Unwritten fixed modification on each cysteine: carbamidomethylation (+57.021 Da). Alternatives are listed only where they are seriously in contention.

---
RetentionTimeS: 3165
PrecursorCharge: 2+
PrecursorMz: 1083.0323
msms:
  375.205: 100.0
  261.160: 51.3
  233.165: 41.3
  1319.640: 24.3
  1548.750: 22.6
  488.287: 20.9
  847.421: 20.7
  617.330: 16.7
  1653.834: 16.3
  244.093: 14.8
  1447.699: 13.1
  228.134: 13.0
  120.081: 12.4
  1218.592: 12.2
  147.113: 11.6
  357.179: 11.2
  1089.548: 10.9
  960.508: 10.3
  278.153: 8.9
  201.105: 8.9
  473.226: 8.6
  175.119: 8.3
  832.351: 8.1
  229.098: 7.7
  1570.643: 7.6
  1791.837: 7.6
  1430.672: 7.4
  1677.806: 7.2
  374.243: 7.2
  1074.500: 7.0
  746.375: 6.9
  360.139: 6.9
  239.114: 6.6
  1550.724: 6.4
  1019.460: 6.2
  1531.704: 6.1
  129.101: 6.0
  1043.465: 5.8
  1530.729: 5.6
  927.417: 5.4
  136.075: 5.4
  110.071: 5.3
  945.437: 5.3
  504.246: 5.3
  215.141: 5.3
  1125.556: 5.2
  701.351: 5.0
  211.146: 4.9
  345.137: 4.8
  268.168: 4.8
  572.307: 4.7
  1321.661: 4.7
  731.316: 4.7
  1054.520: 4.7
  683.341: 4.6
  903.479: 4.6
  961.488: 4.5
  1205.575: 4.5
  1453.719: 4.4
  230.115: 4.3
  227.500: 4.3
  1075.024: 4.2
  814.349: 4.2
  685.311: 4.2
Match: LFLNETQTEEITEEIPMK, probability 99%
Elemental formula: C95H153N21O34S | Calculated mass: 2164.0610 Da | Matched intensity: 73% | Bond coverage: 15 of 17 | Source protein: Isoleucine--tRNA ligase, cytoplasmic (IARS1, A0AAA9TK25)
Labelled peaks: [(120.081, "imm F"), (129.101, "y1-H2O"), (147.113, "y1"), (211.146, "int IP"), (215.141, "int IT"), (228.134, "int LN"), (230.115, "int TQ"), (233.165, "a2"), (244.093, "int NE"), (261.160, "b2"), (278.153, "y2"), (357.179, "int LNE"), (360.139, "int TEE"), (374.243, "b3"), (375.205, "y3"), (473.226, "int TEEI"), (488.287, "b4"), (504.246, "int FLNE"), (617.330, "b5"), (701.351, "b6-NH3"), (746.375, "y6"), (847.421, "y7"), (960.508, "y8"), (1089.548, "y9"), (1205.575, "b10"), (1218.592, "y10"), (1319.640, "y11"), (1430.672, "y12-NH3"), (1447.699, "y12"), (1530.729, "b13-H2O"), (1531.704, "b13-NH3"), (1548.750, "b13"), (1791.837, "y15")]

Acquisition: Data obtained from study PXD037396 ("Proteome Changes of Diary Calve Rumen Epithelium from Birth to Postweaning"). The sample comes from Bos taurus. Recorded for this sample: strain: Holstein; material: rumen epithelium. The digestion used trypsin. The spectra come from Q Exactive HF, and fragmentation was by HCD.